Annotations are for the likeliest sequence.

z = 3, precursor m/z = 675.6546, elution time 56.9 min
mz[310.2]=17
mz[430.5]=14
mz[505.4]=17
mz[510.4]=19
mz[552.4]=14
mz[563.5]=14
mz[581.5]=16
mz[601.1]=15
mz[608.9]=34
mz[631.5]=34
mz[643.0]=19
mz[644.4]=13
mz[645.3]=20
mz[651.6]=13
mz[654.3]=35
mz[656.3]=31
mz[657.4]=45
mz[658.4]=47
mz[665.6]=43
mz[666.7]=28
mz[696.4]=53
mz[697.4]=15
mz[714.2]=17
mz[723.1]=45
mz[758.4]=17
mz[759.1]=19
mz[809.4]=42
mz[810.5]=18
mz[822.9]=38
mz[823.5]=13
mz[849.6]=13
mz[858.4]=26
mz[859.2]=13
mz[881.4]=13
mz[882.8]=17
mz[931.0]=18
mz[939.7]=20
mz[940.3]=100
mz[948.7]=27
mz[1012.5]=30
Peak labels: 310.2 = y2, 430.5 = b9²⁺, 510.4 = y4 or y9-H2O²⁺, 552.4 = b11²⁺, 581.5 = y5, 608.9 = b12²⁺, 656.3 = b13-H2O²⁺, 665.6 = b13²⁺, 696.4 = y6, 697.4 = y6 13C, 723.1 = b14²⁺, 758.4 = b15²⁺, 809.4 = y7, 810.5 = y7 13C, 822.9 = b16²⁺, 849.6 = b17-H2O²⁺, 858.4 = b17²⁺, 939.7 = y18²⁺, 940.3 = b18²⁺
Putative IDs:
1) M[Oxidation]KPADASAAEDLLDAEAYK (0.99)
Mods: oxidation on M1; Formula: C86H137N21O33S; Share of listed intensity explained: 55%; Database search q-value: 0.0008; From protein: Glycine cleavage system H protein (gcvH, Q8A4S8); Observed mass: 2023.942 Da

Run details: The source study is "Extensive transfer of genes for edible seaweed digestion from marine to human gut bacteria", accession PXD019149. Material from Bacteroides thetaiotaomicron was analysed. Conditions of this sample: strain: 3731. Protein cleavage by trypsin. Instrument used: LTQ Orbitrap Classic. Fragmentation used: CID. Low-resolution MS/MS; allow 0.5 m/z on fragment masses.